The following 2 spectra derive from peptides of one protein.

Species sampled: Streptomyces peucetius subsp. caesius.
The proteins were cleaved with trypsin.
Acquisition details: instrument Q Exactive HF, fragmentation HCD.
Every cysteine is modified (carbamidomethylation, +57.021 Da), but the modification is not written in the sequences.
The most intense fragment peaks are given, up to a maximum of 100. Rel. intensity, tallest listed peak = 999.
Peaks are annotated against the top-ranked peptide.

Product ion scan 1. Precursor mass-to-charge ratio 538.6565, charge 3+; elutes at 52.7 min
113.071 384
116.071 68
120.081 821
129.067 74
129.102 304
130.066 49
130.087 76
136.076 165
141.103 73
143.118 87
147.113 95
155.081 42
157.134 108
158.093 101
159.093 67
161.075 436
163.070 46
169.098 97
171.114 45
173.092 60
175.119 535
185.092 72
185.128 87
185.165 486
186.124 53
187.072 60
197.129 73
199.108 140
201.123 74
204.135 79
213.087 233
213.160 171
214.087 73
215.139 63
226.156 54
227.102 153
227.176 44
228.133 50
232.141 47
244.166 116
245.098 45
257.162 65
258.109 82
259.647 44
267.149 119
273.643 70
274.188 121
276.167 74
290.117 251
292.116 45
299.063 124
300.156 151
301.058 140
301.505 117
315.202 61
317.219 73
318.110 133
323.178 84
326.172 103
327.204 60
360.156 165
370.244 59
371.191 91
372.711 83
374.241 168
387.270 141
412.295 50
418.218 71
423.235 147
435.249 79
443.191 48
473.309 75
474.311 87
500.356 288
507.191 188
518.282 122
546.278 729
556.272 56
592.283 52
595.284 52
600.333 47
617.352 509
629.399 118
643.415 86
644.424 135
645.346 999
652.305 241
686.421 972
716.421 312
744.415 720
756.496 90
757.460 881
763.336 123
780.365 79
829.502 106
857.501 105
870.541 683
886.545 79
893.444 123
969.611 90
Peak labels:
- 645.346: b6
- 686.421: y6
- 757.460: y7
- 120.081: immonium F
- 546.278: b5
- 744.415: b7
- 870.541: y8
- 175.119: y1
- 617.352: a6
- 716.421: a7
- 500.356: y4
- 300.156: int(GEI)
- 387.270: y3
- 518.282: a5
- 274.188: y2
- 629.399: y5
- 157.134: int(LA-28)
- 829.502: a8
- 857.501: b8
- 158.093: y1-17
- 371.191: int(LAGE)
- 969.611: y9
- 185.128: int(LA)
- 323.178: b6^2+
- 372.711: b7^2+
- 258.109: int(AGE)
- 129.067: int(AG)
- 418.218: b4
- 273.643: b5^2+
- 257.162: y2-17
- 315.202: y5^2+
- 187.072: int(GE)
- 327.204: int(QVV)
- 370.244: y3-17
- 228.133: int(QV)
- 227.176: int(IL)
Match: RFGGQVVLAGEILVR (confidence 99%)
Another precursor seems to contribute: VIPDFM[+15.9949]LQGGDFTR, 3+, precursor 537.93. Ions: b2 213.160, y2 276.167, y3 423.235, y5 595.284, y6 652.305, y7 780.365, y8 893.444

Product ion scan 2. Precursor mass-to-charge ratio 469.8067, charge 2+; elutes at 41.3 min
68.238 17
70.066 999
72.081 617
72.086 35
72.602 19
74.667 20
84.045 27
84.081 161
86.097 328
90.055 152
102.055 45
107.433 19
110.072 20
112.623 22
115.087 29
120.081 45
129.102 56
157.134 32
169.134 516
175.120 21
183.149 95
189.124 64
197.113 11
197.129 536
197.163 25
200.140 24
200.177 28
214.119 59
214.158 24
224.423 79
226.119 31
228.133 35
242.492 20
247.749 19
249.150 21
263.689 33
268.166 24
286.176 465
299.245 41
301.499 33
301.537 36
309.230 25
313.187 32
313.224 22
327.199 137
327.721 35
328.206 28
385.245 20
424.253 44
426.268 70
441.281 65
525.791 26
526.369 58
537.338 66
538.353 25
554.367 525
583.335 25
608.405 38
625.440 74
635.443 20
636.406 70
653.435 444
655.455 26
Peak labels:
- 70.066: immonium P
- 72.081: immonium V
- 197.129: int(VP)
- 554.367: b5
- 169.134: int(VP-28)
- 286.176: y3
- 653.435: b6
- 86.097: immonium L/I
- 84.081: immonium K-17
- 90.055: y1
- 625.440: a6
- 426.268: int(VVNI)
- 636.406: b6-17
- 537.338: b5-17
- 441.281: b4
- 189.124: y2
- 214.119: int(VN)
- 526.369: a5
- 424.253: b4-17
- 299.245: a3
- 228.133: int(NI)
- 313.187: int(VVN)
- 200.177: a2
- 309.230: b3-18
- 200.140: int(NI-28)
- 268.166: y3-18
- 385.245: y4
Match: KVVNIVPVA (confidence 99%)

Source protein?
Large ribosomal subunit protein bL27 (rpmA, A0ABY6I7Z9).

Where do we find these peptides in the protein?
RFGGQVVLAGEILVR (25-39), KVVNIVPVA (76-84).

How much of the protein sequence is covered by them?
That is 24 of 84 residues, so 29%.